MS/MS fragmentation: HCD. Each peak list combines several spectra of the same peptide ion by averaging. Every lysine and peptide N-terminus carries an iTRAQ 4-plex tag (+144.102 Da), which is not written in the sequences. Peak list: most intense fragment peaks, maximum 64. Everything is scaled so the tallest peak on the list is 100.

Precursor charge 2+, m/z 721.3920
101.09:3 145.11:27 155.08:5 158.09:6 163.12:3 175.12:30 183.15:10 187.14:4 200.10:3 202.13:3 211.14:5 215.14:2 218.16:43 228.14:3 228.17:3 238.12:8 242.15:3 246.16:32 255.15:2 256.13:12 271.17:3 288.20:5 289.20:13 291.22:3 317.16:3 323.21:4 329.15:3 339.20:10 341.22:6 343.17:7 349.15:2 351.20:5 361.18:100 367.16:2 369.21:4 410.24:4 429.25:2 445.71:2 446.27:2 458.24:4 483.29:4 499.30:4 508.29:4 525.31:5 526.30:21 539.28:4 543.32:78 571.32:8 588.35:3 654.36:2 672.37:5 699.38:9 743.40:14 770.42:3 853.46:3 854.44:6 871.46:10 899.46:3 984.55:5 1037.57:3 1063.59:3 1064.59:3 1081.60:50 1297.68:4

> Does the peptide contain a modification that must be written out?
No, none to report.

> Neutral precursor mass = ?
It is 1440.769 Da, since (m/z − 1.00728) × 2 gives that value.

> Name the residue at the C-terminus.
Arginine, symbol R.

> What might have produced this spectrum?
TDPLQAEPGTIR
Confidence: 0.99
Other contenders: none

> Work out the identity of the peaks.
145.11 -> intact tag, 155.08 -> int. PG, 158.09 -> y1-NH3, 175.12 -> y1, 183.15 -> int. PL-CO, 187.14 -> int. TI-CO, 200.10 -> int. QA, 211.14 -> int. PL, 215.14 -> int. TI, 218.16 -> a1, 238.12 -> int. PGT-H2O, 242.15 -> int. LQ, 246.16 -> b1, 256.13 -> int. PGT, 271.17 -> y2-NH3, 288.20 -> y2, 329.15 -> int. QAE, 339.20 -> int. PLQ, 343.17 -> b2-H2O, 361.18 -> b2, 369.21 -> int. PGTI, 410.24 -> int. PLQA, 429.25 -> y4-NH3, 446.27 -> y4, 458.24 -> b3, 525.31 -> y5-H2O, 526.30 -> y5-NH3, 539.28 -> int. PLQAE, 543.32 -> y5, 571.32 -> b4, 654.36 -> y6-H2O, 672.37 -> y6, 699.38 -> b5, 743.40 -> y7, 770.42 -> b6, 853.46 -> y8-H2O, 854.44 -> y8-NH3, 871.46 -> y8, 899.46 -> b7, 984.55 -> y9, 1063.59 -> y10-H2O, 1064.59 -> y10-H2O isotope, 1081.60 -> y10

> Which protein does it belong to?
Nucleoside diphosphate kinase II, chloroplastic (NDPK2, O64903), residues 173 to 184.

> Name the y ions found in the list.
y1, y2, y4, y5, y6, y7, y8, y9 and y10.

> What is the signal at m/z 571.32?
m/z 571.32 is b4: the first 4 residues (TDPL), charge 1+.